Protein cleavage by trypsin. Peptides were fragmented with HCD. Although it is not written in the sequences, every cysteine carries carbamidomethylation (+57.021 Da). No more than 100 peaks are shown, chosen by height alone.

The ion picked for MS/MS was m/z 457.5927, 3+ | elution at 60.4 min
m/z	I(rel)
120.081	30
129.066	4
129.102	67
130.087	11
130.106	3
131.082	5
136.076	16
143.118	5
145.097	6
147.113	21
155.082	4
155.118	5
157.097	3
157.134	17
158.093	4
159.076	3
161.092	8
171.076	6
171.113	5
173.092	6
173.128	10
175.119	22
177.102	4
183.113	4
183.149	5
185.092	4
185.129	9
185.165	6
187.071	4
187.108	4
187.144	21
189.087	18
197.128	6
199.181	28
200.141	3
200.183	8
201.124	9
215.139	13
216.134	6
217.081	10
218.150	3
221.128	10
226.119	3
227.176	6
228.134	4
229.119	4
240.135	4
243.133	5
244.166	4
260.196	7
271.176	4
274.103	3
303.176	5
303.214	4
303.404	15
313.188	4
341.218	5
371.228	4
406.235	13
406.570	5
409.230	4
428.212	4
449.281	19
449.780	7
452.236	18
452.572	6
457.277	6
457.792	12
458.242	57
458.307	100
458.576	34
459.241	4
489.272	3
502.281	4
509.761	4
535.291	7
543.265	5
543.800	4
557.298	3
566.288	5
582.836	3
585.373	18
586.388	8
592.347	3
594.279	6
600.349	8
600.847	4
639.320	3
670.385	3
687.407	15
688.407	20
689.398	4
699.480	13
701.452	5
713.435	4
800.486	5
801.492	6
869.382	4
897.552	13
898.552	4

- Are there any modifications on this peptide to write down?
  No.

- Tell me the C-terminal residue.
  R, that is, arginine.

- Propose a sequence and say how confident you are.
  TSEGVPSKPLSLR
Estimated probability: 99%

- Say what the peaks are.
  y1-NH3 = 158.093, a2 = 161.092, b2-H2O = 171.076, y1 = 175.119, b2 = 189.087, y2-NH3 = 271.176, y8(2+) = 449.281, y8(2+) 13C = 449.780, y11-H2O(2+) = 582.836, y5 = 585.373, y8 = 897.552, y8 13C = 898.552